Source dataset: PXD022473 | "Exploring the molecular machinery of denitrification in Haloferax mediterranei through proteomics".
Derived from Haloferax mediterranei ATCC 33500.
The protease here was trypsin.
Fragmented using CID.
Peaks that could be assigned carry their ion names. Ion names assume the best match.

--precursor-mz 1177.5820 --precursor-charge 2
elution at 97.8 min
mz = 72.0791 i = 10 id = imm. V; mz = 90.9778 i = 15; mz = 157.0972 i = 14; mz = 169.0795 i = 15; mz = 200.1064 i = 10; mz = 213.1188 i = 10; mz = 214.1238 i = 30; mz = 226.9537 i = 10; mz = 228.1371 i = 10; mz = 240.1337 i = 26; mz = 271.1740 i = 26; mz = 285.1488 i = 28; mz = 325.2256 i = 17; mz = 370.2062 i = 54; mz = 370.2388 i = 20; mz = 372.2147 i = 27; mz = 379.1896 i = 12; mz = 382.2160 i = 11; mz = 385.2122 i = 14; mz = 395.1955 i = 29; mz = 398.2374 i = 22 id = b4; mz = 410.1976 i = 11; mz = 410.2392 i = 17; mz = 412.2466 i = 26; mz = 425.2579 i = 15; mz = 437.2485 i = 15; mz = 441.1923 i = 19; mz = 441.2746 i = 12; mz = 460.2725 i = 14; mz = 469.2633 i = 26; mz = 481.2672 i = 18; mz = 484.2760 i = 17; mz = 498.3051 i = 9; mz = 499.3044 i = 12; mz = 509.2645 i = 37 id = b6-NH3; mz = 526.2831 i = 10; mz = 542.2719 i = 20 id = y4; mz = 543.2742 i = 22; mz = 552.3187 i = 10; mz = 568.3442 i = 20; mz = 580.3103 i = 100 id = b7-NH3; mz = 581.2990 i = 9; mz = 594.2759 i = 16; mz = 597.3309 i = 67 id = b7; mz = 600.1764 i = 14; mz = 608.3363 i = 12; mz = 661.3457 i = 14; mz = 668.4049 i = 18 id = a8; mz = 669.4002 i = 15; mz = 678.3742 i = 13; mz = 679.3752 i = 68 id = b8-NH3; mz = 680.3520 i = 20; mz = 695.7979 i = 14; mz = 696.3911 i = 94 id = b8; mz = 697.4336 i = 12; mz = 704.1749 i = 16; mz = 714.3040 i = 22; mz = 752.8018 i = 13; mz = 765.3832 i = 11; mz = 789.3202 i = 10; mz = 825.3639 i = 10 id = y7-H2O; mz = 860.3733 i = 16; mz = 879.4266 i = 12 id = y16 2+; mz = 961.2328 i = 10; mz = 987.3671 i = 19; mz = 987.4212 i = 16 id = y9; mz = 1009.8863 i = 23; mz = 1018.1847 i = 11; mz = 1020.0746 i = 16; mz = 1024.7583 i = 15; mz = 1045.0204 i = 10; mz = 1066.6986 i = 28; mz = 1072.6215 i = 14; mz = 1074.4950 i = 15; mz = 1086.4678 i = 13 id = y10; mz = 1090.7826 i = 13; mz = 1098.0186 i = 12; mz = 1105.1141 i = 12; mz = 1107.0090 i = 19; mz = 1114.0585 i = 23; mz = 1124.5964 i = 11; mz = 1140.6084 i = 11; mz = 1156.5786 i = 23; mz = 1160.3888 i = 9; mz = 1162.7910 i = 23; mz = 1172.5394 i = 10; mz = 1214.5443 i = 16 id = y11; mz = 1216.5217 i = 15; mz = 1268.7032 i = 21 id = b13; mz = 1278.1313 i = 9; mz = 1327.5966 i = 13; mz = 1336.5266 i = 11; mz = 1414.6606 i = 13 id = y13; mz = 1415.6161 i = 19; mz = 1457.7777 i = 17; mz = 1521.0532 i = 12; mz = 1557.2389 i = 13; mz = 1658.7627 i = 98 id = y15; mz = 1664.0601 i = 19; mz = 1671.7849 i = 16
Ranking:
- AVNLAGAVPFSLQVSGEGDFGYR (0.90)
Chemical formula: C106H160N28O33
Mass error: -8.8 ppm
Intensity explained: 32%
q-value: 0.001
Measured neutral mass: 2353.149 Da
Specificity: one end was not made by the enzyme
Residues whose order the peaks leave open: A1-L4, A5-A7, P9-F10, S11-L12, S15-D19, F20-R23